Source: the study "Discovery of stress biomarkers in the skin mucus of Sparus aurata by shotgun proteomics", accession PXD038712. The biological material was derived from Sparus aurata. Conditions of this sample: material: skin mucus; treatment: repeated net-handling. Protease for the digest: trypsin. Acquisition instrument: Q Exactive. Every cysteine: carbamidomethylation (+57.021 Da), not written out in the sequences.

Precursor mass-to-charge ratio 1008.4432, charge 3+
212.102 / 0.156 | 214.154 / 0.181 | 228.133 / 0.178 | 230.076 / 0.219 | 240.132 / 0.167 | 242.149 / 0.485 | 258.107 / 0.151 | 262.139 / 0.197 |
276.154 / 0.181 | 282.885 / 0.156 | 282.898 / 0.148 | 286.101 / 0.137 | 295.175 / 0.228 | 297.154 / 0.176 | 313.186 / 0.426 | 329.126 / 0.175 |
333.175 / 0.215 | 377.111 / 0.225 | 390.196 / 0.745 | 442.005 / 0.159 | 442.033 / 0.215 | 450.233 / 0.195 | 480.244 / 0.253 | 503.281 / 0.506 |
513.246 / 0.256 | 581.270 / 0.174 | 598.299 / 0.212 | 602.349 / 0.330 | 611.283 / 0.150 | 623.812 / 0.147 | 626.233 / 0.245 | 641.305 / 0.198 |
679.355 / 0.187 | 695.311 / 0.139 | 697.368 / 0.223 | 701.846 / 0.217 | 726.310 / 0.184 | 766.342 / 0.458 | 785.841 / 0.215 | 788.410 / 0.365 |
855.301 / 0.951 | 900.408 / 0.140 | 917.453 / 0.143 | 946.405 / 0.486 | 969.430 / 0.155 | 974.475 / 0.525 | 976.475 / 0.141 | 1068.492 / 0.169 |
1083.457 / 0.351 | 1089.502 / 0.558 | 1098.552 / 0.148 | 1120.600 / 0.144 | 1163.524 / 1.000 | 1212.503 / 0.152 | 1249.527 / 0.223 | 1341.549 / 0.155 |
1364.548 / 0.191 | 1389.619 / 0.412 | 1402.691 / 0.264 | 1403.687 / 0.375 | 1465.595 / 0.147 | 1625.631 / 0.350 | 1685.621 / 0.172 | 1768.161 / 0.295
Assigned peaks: 276.154 -> y2 +EK | 390.196 -> y3 +N | 503.281 -> y4 +I | 602.349 -> y5 +V | 788.410 -> y7 +GE | 917.453 -> y8 +E | 974.475 -> y9 +G | 1089.502 -> y10 +N(+0.98) | 1249.527 -> y11 +C | 1364.548 -> y12 +D | 1465.595 -> y13 +T | 1625.631 -> y14 +C | 242.149 -> b2 +QL | 313.186 -> b3 +A | 598.299 -> b6 +PGM | 697.368 -> b7 +V | 295.175 -> b3-H2O | 450.233 -> b5-NH3 | 581.270 -> b6-NH3 | 679.355 -> b7-H2O | 214.154 -> a2 | 377.111 -> int. CTD | 513.246 -> int. PGMVQ | 641.305 -> int. PGMVQQ
Proposed peptide: QLAPGMVQQMQSVCTDCN(+0.98)GEGEVINEK
Probability: 99%
Mods: deamidation on N18
Monoisotopic mass: 3022.3140 Da
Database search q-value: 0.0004
Protein: DnaJ homolog subfamily A member 2 (DNAJA2, A0A671VM37)
Residues: 191-217
Protein's organism: Sparus aurata